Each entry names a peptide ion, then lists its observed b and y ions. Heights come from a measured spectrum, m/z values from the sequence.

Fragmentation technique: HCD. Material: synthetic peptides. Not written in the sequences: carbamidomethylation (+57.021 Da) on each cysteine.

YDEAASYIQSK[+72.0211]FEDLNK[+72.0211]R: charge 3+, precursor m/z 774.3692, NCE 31
175.12 100 y1
279.10 53 b2
375.24 45 y2
408.14 25 b3
423.72 6 y6(2+)
479.18 13 b4
489.28 70 y3
597.31 23 y8(2+)
602.36 73 y4
717.39 91 y5
800.31 22 b7
846.43 77 y6
913.39 27 b8
993.50 100 y7
1128.48 6 b10
1193.62 12 y8
1280.65 69 y9
1521.79 6 y11

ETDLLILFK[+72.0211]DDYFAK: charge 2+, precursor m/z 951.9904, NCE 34
147.11 34 y1
218.15 37 y2
231.10 14 b2
346.12 89 b3
365.22 39 y3
459.21 76 b4
528.28 59 y4
572.29 66 b5
643.31 37 y5
685.38 20 b6
758.34 46 y6
958.45 64 y7
1105.52 89 y8
1218.60 100 y9
1331.69 63 y10
1444.77 21 y11

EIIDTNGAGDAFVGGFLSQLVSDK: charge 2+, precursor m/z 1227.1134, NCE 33
147.11 38 y1
243.13 66 b2
262.14 25 y2
349.17 100 y3
356.22 5 b3
448.24 55 y4
471.24 7 b4
561.32 40 y5
572.29 13 b5
689.38 22 y6
776.41 53 y7
814.39 5 b8
889.50 23 y8
1036.57 11 y9
1093.59 16 y10
1150.61 85 y11
1204.55 5 b12
1249.68 28 y12
1396.75 10 y13
1467.78 8 y14
1639.83 5 y16